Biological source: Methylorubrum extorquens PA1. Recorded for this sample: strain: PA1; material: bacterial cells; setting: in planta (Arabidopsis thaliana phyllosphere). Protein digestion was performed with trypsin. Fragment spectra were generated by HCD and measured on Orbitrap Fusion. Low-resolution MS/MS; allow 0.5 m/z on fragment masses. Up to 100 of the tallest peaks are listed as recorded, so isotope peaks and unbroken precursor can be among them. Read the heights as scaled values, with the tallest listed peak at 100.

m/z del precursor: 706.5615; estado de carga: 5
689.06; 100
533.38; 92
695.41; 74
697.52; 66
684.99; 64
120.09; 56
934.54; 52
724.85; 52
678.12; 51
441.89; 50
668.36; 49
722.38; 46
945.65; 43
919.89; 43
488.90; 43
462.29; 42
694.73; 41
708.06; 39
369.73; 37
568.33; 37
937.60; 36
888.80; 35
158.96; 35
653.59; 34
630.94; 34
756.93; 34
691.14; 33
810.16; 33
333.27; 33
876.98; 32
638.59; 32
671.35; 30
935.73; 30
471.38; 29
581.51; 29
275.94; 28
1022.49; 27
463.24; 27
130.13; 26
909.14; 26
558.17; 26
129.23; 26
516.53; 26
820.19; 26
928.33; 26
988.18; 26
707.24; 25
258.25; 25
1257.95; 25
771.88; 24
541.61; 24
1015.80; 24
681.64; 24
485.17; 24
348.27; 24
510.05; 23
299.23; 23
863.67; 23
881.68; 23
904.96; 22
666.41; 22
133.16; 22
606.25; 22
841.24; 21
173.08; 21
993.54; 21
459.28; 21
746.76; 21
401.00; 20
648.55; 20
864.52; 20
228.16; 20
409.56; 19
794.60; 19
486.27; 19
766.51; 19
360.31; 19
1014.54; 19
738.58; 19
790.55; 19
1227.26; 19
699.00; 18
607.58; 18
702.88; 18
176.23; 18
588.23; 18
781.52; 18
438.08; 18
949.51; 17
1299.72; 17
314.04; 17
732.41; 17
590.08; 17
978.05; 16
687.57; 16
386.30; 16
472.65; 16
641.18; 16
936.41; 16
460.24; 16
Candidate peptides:
1) SGLKVPVLSLGTATFGGTDAFFQNWGSTGVAEASR | 90%
Mods: none
Explained intensity: 17%
Cleavages seen: 10 of 34
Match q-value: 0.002
Precursor neutral mass: 3527.771 Da
Residues the ladder does not order: S1-L3, P6-L8, L10-W25, G26-S27, T28-V30, A33-R35
Fragment matches: y3 at 333.27; y4 at 462.29; y5 at 533.38; y8 at 790.55; y10 at 934.54; b3 at 258.25; b4 at 386.30; b5 at 485.17; b8 at 794.60; b9 at 881.68; b9-H2O at 863.67; immonium F at 120.09; immonium W at 158.96; y10+i at 935.73